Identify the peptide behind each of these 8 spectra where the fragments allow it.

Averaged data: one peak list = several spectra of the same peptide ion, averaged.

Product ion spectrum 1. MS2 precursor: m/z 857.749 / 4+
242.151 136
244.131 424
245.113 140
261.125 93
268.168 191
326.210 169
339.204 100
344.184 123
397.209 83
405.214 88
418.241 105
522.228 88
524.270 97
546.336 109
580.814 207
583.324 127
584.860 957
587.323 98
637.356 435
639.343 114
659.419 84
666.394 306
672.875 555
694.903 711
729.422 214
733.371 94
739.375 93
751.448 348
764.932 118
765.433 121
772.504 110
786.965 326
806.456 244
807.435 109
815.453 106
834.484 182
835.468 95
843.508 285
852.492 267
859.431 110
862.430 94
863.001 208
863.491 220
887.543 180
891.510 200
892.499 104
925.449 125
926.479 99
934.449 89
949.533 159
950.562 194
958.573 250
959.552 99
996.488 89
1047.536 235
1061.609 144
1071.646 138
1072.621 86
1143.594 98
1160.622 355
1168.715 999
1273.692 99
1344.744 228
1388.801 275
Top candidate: LMGAFNVSNLLLALATLLALGYPLADLLKTAAR [99%]
Modified residues: none | Monoisotopic mass: 3426.9677 Da | Residues the ladder does not order: L1-V7, S8-N9, L14-A15, T16-L17, T30-R33
Fragment assignments:
242.151 136 internal ALG
244.131 424 internal TAA
245.113 140 ?
261.125 93 internal YP
268.168 191 ?
326.210 169 ?
339.204 100 ?
344.184 123 ?
397.209 83 internal PLAD
405.214 88 internal ALGY
418.241 105 y4+
522.228 88 ?
524.270 97 ?
546.336 109 y5+
580.814 207 ?
583.324 127 ?
584.860 957 y11++
587.323 98 ?
637.356 435 ?
639.343 114 ?
659.419 84 y6+
666.394 306 y12++
672.875 555 ?
694.903 711 y13++
729.422 214 ?
733.371 94 b7+
739.375 93 ?
751.448 348 y14++
764.932 118 ?
765.433 121 ?
772.504 110 y7+
786.965 326 y15++
806.456 244 ?
807.435 109 ?
815.453 106 ?
834.484 182 ?
835.468 95 ?
843.508 285 y16++
852.492 267 ?
859.431 110 ?
862.430 94 ?
863.001 208 ?
863.491 220 ?
887.543 180 y8+
891.510 200 ?
892.499 104 ?
925.449 125 ?
926.479 99 ?
934.449 89 b9+
949.533 159 ?
950.562 194 y18++
958.573 250 y9+
959.552 99 ?
996.488 89 ?
1047.536 235 b10+
1061.609 144 ?
1071.646 138 y10+
1072.621 86 ?
1143.594 98 b11-NH3+
1160.622 355 b11+
1168.715 999 y11+
1273.692 99 b12+
1344.744 228 b13+
1388.801 275 y13+

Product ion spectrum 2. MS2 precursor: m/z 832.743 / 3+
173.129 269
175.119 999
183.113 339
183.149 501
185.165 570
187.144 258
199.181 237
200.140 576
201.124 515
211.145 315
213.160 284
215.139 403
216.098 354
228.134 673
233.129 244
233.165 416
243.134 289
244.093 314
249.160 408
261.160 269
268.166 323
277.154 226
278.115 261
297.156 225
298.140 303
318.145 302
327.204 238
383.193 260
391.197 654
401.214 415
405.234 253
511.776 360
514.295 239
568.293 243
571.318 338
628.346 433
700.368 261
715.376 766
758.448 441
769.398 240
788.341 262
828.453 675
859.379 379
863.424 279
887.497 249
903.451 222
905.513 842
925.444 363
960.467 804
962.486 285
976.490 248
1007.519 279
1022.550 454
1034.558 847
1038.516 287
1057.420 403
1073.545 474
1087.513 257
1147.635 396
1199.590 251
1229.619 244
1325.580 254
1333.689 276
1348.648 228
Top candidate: LNEALAAQGDN[Deamidated]VVIN[Deamidated]LASDEYFK [50%]; else LN[Deamidated]EALAAQGDN[Deamidated]VVINLASDEYFK [10%]
Fragment assignments for the leading candidate:
173.129 269 ?
175.119 999 ?
183.113 339 ?
183.149 501 ?
185.165 570 ?
187.144 258 ?
199.181 237 ?
200.140 576 a2+
201.124 515 ?
211.145 315 ?
213.160 284 ?
215.139 403 ?
216.098 354 ?
228.134 673 b2+
233.129 244 ?
233.165 416 ?
243.134 289 ?
244.093 314 ?
249.160 408 ?
261.160 269 ?
268.166 323 ?
277.154 226 y2-NH3+
278.115 261 ?
297.156 225 ?
298.140 303 ?
318.145 302 ?
327.204 238 ?
383.193 260 ?
391.197 654 ?
401.214 415 ?
405.234 253 ?
511.776 360 ?
514.295 239 ?
568.293 243 y4-H2O+
571.318 338 ?
628.346 433 ?
700.368 261 ?
715.376 766 ?
758.448 441 ?
769.398 240 ?
788.341 262 y6+
828.453 675 ?
859.379 379 y7+
863.424 279 ?
887.497 249 ?
903.451 222 ?
905.513 842 ?
925.444 363 ?
960.467 804 ?
962.486 285 ?
976.490 248 ?
1007.519 279 ?
1022.550 454 ?
1034.558 847 ?
1038.516 287 ?
1057.420 403 ?
1073.545 474 ?
1087.513 257 y9+
1147.635 396 ?
1199.590 251 ?
1229.619 244 ?
1325.580 254 ?
1333.689 276 ?
1348.648 228 ?

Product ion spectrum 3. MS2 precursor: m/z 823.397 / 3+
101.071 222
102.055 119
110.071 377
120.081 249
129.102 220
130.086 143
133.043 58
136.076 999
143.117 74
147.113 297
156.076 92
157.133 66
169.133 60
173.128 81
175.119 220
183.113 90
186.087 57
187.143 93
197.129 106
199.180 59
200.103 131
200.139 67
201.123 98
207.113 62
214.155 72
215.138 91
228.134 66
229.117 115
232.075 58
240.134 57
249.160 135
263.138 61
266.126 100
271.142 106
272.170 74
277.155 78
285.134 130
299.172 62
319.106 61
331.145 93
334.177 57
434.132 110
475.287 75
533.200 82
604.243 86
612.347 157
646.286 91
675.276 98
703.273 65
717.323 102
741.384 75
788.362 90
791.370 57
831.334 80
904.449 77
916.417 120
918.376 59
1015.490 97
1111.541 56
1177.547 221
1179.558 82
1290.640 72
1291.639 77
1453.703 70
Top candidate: LN[Deamidated]SC[Carbamidomethyl]AVAAQVYIGSEYEHQSIK [99%]
Modified residues: deamidation on N2 and carbamidomethylation on C4 | Monoisotopic mass: 2467.1689 Da | Residues the ladder does not order: L1-N2, S3-V6, G13-E15, Q19-I21
Fragment assignments:
101.071 222 Imm-Q
102.055 119 Imm-E
110.071 377 Imm-H
120.081 249 ?
129.102 220 y1-H2O+
130.086 143 y1-NH3+
133.043 58 Imm-C(cam)
136.076 999 Imm-Y
143.117 74 ?
147.113 297 y1+
156.076 92 ?
157.133 66 ?
169.133 60 ?
173.128 81 ?
175.119 220 ?
183.113 90 ?
186.087 57 ?
187.143 93 ?
197.129 106 ?
199.180 59 ?
200.103 131 internal AQ
200.139 67 internal QV-CO
201.123 98 a2+
207.113 62 ?
214.155 72 ?
215.138 91 ?
228.134 66 internal QV
229.117 115 b2+
232.075 58 internal C[Carbamidomethyl]A
240.134 57 ?
249.160 135 internal YI-CO
263.138 61 internal VY
266.126 100 internal HQ
271.142 106 internal AAQ
272.170 74 ?
277.155 78 internal YI
285.134 130 ?
299.172 62 internal AQV
319.106 61 internal SC[Carbamidomethyl]A
331.145 93 internal C[Carbamidomethyl]AV
334.177 57 internal YIG
434.132 110 internal N[Deamidated]SC[Carbamidomethyl]A
475.287 75 y4+
533.200 82 ?
604.243 86 ?
612.347 157 y5+
646.286 91 b6+
675.276 98 ?
703.273 65 ?
717.323 102 b7+
741.384 75 y6+
788.362 90 b8+
791.370 57 ?
831.334 80 ?
904.449 77 y7+
916.417 120 b9+
918.376 59 ?
1015.490 97 b10+
1111.541 56 y20-H2O++
1177.547 221 y10+
1179.558 82 ?
1290.640 72 y11+
1291.639 77 b12+
1453.703 70 y12+

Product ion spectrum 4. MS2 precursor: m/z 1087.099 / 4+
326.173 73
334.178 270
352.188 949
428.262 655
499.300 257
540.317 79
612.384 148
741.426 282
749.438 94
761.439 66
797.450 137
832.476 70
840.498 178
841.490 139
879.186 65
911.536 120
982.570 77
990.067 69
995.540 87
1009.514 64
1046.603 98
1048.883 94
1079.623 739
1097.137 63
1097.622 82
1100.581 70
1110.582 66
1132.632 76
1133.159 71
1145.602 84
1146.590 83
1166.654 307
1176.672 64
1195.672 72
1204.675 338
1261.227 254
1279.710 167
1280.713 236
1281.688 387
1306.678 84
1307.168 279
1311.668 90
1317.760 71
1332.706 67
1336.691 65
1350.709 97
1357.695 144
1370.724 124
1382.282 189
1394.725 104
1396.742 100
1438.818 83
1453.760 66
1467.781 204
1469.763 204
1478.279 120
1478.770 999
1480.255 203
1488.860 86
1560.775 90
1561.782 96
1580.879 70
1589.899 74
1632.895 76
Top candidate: LTLDITN[Deamidated]LTDKPQKLN[Deamidated]VALTASGLLELVSDSPAAVELAPGVR [90%]
Modified residues: deamidation on N7 and deamidation on N16 | Monoisotopic mass: 4344.3680 Da | Residues the ladder does not order: L1-K14, L15-E26, V28-S29, P39-R42
Fragment assignments:
326.173 73 ?
334.178 270 ?
352.188 949 ?
428.262 655 y4+
499.300 257 y5+
540.317 79 y11++
612.384 148 y6+
741.426 282 y7+
749.438 94 ?
761.439 66 ?
797.450 137 ?
832.476 70 ?
840.498 178 y8+
841.490 139 y8+ M+1
879.186 65 ?
911.536 120 y9+
982.570 77 y10+
990.067 69 ?
995.540 87 ?
1009.514 64 ?
1046.603 98 ?
1048.883 94 ?
1079.623 739 y11+
1097.137 63 ?
1097.622 82 ?
1100.581 70 ?
1110.582 66 ?
1132.632 76 ?
1133.159 71 ?
1145.602 84 ?
1146.590 83 ?
1166.654 307 y12+
1176.672 64 ?
1195.672 72 ?
1204.675 338 ?
1261.227 254 ?
1279.710 167 ?
1280.713 236 ?
1281.688 387 y13+
1306.678 84 ?
1307.168 279 ?
1311.668 90 ?
1317.760 71 ?
1332.706 67 ?
1336.691 65 ?
1350.709 97 y14-H2O+
1357.695 144 ?
1370.724 124 ?
1382.282 189 y28++
1394.725 104 ?
1396.742 100 ?
1438.818 83 ?
1453.760 66 ?
1467.781 204 y15+
1469.763 204 ?
1478.279 120 ?
1478.770 999 ?
1480.255 203 ?
1488.860 86 ?
1560.775 90 ?
1561.782 96 ?
1580.879 70 y16+
1589.899 74 ?
1632.895 76 ?

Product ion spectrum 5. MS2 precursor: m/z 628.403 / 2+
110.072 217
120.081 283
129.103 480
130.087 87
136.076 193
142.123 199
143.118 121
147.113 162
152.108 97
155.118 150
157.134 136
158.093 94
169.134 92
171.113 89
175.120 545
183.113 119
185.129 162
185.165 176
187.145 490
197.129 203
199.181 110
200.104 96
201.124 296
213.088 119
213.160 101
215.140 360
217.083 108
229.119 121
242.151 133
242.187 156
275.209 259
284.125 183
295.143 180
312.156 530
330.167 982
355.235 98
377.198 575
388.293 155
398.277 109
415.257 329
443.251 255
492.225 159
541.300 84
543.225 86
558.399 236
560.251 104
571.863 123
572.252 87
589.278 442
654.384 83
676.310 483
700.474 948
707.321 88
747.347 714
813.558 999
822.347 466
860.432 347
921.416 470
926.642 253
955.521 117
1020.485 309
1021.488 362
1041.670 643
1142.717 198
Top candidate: LTDILAAGLLKK [99%]
Modified residues: none | Monoisotopic mass: 1254.7911 Da | Residues the ladder does not order: G8-L9
Fragment assignments:
110.072 217 ?
120.081 283 ?
129.103 480 y1-H2O+
130.087 87 y1-NH3+
136.076 193 ?
142.123 199 ?
143.118 121 internal GL-CO
147.113 162 y1+
152.108 97 ?
155.118 150 ?
157.134 136 internal LA-CO
158.093 94 ?
169.134 92 ?
171.113 89 internal GL
175.120 545 ?
183.113 119 ?
185.129 162 internal LA
185.165 176 ?
187.145 490 a2+
197.129 203 b2-H2O+
199.181 110 ?
200.104 96 internal AAG
201.124 296 internal DI-CO
213.088 119 ?
213.160 101 ?
215.140 360 b2+
217.083 108 internal TD
229.119 121 internal DI
242.151 133 internal AGL
242.187 156 internal LK
275.209 259 y2+
284.125 183 ?
295.143 180 ?
312.156 530 b3-H2O+
330.167 982 b3+
355.235 98 internal AGLL
377.198 575 ?
388.293 155 y3+
398.277 109 ?
415.257 329 a4+
443.251 255 b4+
492.225 159 ?
541.300 84 ?
543.225 86 ?
558.399 236 y5+
560.251 104 ?
571.863 123 y11++
572.252 87 ?
589.278 442 ?
654.384 83 ?
676.310 483 ?
700.474 948 y7+
707.321 88 ?
747.347 714 ?
813.558 999 y8+
822.347 466 ?
860.432 347 ?
921.416 470 ?
926.642 253 y9+
955.521 117 ?
1020.485 309 ?
1021.488 362 ?
1041.670 643 y10+
1142.717 198 y11+

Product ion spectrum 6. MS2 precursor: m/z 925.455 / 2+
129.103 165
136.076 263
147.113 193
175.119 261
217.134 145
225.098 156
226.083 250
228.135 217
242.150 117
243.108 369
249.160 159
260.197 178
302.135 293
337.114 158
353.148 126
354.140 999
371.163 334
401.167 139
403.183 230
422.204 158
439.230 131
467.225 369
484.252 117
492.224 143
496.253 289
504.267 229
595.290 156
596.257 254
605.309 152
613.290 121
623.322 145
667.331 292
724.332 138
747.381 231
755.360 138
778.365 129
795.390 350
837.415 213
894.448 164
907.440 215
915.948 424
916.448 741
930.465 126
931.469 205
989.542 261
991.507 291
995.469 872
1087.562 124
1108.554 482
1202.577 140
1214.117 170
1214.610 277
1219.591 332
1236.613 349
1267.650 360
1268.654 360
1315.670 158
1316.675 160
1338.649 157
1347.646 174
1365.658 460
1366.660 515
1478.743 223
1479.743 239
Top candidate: LN[Deamidated]IPMLSAAM[Oxidation]DTVTEAR [40%]; else LN[Deamidated]IPM[Oxidation]LSAAMDTVTEAR [15%]; else QGNALGWATAGGSGFRGSR [15%]
Fragment assignments for the leading candidate:
129.103 165 ?
136.076 263 ?
147.113 193 ?
175.119 261 y1+
217.134 145 ?
225.098 156 ?
226.083 250 ?
228.135 217 ?
242.150 117 ?
243.108 369 ?
249.160 159 ?
260.197 178 ?
302.135 293 ?
337.114 158 ?
353.148 126 ?
354.140 999 ?
371.163 334 ?
401.167 139 ?
403.183 230 ?
422.204 158 ?
439.230 131 ?
467.225 369 ?
484.252 117 ?
492.224 143 ?
496.253 289 ?
504.267 229 ?
595.290 156 ?
596.257 254 ?
605.309 152 ?
613.290 121 ?
623.322 145 ?
667.331 292 ?
724.332 138 ?
747.381 231 ?
755.360 138 ?
778.365 129 ?
795.390 350 ?
837.415 213 ?
894.448 164 b9-H2O+
907.440 215 ?
915.948 424 ?
916.448 741 prec-H2O++
930.465 126 ?
931.469 205 ?
989.542 261 ?
991.507 291 ?
995.469 872 ?
1087.562 124 ?
1108.554 482 ?
1202.577 140 ?
1214.117 170 ?
1214.610 277 ?
1219.591 332 ?
1236.613 349 ?
1267.650 360 ?
1268.654 360 ?
1315.670 158 ?
1316.675 160 ?
1338.649 157 ?
1347.646 174 y13-CH4SO+
1365.658 460 ?
1366.660 515 ?
1478.743 223 ?
1479.743 239 ?

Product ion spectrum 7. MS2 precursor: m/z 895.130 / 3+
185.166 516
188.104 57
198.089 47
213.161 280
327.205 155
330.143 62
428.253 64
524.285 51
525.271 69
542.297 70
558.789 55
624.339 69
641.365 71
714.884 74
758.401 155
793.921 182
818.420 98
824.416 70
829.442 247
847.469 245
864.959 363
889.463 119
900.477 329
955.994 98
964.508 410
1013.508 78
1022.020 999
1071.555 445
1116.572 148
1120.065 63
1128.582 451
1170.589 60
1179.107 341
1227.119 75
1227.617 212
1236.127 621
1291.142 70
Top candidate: LVNTNVDQAAAASGRVPGDSEVKQTR [99%]
Modified residues: none | Monoisotopic mass: 2682.3685 Da | Residues the ladder does not order: L1-V2, G14-V16, P17-D19, S20-R26
Fragment assignments:
185.166 516 a2+
188.104 57 ?
198.089 47 ?
213.161 280 b2+
327.205 155 b3+
330.143 62 internal NTN
428.253 64 b4+
524.285 51 b5-H2O+
525.271 69 b5-NH3+
542.297 70 b5+
558.789 55 y10++
624.339 69 b6-NH3+
641.365 71 b6+
714.884 74 y13++
758.401 155 y14++
793.921 182 y15++
818.420 98 ?
824.416 70 y24+++
829.442 247 y16++
847.469 245 y7+
864.959 363 y17++
889.463 119 prec-NH3+++
900.477 329 y18++
955.994 98 y19-NH3++
964.508 410 y19++
1013.508 78 y20-NH3++
1022.020 999 y20++
1071.555 445 y21++
1116.572 148 y10+
1120.065 63 y22-NH3++
1128.582 451 y22++
1170.589 60 y23-NH3++
1179.107 341 y23++
1227.119 75 y24-H2O++
1227.617 212 y24-NH3++
1236.127 621 y24++
1291.142 70 ?

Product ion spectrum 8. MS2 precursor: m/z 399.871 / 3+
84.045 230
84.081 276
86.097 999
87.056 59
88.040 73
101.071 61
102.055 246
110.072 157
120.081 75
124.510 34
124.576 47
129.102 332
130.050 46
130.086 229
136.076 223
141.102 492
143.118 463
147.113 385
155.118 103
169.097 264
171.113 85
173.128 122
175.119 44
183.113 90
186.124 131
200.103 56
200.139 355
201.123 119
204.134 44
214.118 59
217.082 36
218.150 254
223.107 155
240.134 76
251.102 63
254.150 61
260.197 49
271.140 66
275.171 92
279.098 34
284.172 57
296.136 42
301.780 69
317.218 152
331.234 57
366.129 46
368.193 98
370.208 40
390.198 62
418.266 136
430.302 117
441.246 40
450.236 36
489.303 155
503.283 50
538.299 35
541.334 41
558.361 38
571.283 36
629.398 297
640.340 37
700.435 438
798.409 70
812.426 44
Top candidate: LSYDTEASIAK [99%]
Modified residues: none | Monoisotopic mass: 1196.5925 Da | Residues the ladder does not order: L1-S2, Y3-E6
Fragment assignments:
84.045 230 Imm-E-H2O
84.081 276 Imm-K-NH3
86.097 999 Imm-L/I
87.056 59 ?
88.040 73 Imm-D
101.071 61 ?
102.055 246 Imm-E
110.072 157 ?
120.081 75 ?
124.510 34 ?
124.576 47 ?
129.102 332 y1-H2O+
130.050 46 ?
130.086 229 y1-NH3+
136.076 223 Imm-Y
141.102 492 ?
143.118 463 ?
147.113 385 y1+
155.118 103 ?
169.097 264 ?
171.113 85 ?
173.128 122 a2+
175.119 44 ?
183.113 90 b2-H2O+
186.124 131 ?
200.103 56 ?
200.139 355 y2-H2O+
201.123 119 b2+
204.134 44 ?
214.118 59 ?
217.082 36 ?
218.150 254 y2+
223.107 155 ?
240.134 76 ?
251.102 63 ?
254.150 61 ?
260.197 49 ?
271.140 66 ?
275.171 92 ?
279.098 34 ?
284.172 57 ?
296.136 42 ?
301.780 69 ?
317.218 152 ?
331.234 57 y3+
366.129 46 internal SYD
368.193 98 ?
370.208 40 ?
390.198 62 ?
418.266 136 y4+
430.302 117 ?
441.246 40 ?
450.236 36 ?
489.303 155 y5+
503.283 50 ?
538.299 35 ?
541.334 41 ?
558.361 38 ?
571.283 36 ?
629.398 297 ?
640.340 37 ?
700.435 438 ?
798.409 70 ?
812.426 44 ?

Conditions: Taxonomy: Escherichia coli. The experiment used HCD for fragmentation.